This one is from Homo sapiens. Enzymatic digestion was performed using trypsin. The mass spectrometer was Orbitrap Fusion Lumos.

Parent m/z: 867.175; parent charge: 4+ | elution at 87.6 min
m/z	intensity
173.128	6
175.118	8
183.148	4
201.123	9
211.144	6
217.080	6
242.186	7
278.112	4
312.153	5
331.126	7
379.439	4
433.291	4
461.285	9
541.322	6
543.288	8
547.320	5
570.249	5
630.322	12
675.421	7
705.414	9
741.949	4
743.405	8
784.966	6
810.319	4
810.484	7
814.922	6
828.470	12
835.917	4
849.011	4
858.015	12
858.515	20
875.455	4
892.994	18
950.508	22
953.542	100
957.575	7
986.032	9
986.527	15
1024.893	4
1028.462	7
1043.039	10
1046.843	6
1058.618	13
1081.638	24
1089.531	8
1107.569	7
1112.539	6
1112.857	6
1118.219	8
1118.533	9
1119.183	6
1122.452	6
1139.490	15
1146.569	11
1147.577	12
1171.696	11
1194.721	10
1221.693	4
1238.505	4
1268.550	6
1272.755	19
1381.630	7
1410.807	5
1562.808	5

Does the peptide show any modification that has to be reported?
No, none.

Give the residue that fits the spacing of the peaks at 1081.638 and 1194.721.
That is a gap of 113.083, so it matches leucine or isoleucine (L/I) (residue mass 113.084).

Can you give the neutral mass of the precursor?
Using (m/z − 1.00728) × 4, the mass is 3464.671 Da.

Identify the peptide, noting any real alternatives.
ISENYSDKSDIENADESSSSILKPLISPAAER
P(correct): 0.99

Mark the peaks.
y1 = 175.118, y5 = 543.288, y6 = 630.322, y7 = 743.405, y9 = 953.542, y10 = 1081.638, y10 2+ = 541.322, y11 = 1194.721, y15 2+ = 784.966, y16 2+ = 828.470, y17 2+ = 892.994, y18 2+ = 950.508, y19 2+ = 986.032, y20 2+ = 1043.039, y21 2+ = 1107.569, y31 3+ = 1118.219, b2 = 201.123, b10 = 1139.490, b10 2+ = 570.249, b12 = 1381.630, b3-H2O = 312.153, b10-NH3 = 1122.452, a2 = 173.128, int. SE = 217.080, int. LK = 242.186, int. NY = 278.112, int. SEN = 331.126, y19 2+ isotope = 986.527
Probably mixed in: LPLHTLTSSTPVVLVR, charge 2, m/z 867.02; its peaks: b2 = 211.144, b4 = 461.285, b6 = 675.421, y9 = 957.575, y10 = 1058.618, y12 = 1272.755